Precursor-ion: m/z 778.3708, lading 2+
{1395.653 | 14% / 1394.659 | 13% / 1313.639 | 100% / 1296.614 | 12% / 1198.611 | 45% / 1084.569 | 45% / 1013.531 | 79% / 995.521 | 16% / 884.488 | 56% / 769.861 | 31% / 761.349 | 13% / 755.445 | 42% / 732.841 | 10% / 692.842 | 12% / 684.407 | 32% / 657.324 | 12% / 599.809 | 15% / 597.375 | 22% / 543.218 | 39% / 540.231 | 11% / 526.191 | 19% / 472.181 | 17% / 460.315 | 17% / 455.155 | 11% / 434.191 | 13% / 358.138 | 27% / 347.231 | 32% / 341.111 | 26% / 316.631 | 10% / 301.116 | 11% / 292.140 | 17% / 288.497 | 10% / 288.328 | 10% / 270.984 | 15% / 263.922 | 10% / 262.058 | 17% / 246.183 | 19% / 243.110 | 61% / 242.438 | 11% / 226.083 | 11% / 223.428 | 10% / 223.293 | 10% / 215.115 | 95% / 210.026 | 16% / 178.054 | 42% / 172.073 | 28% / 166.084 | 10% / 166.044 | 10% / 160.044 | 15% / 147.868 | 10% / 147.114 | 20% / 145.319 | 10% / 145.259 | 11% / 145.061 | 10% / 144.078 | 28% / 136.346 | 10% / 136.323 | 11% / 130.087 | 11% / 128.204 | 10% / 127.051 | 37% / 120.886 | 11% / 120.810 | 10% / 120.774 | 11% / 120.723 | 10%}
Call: [Carbamidomethyl]-NADNAEEASHLTVK (prob. 60%)
Observed mass: 1554.727 Da
Peak identities: 147.11 [y1], 246.18 [y2], 347.23 [y3], 460.32 [y4], 597.38 [y5], 684.41 [y6], 755.45 [y7], 884.49 [y8], 1013.53 [y9], 1084.57 [y10], 1198.61 [y11], 599.81 [y11^2], 1313.64 [y12], 657.32 [y12^2], 692.84 [y13^2], 172.07 [b1], 243.11 [b2], 358.14 [b3], 472.18 [b4], 543.22 [b5], 130.09 [y1-17], 995.52 [y9-18], 1296.61 [y12-17], 226.08 [b2-17], 341.11 [b3-17], 455.16 [b4-17], 526.19 [b5-17], 144.08 [a1], 215.12 [a2], 769.86 [p-17^2], 301.12 [int. ADN]

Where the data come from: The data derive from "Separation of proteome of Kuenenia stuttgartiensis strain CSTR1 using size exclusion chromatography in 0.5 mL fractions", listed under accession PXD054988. The biological material was derived from Candidatus Kuenenia stuttgartensis. Digestion enzyme: trypsin. Acquisition: HCD on Orbitrap Fusion.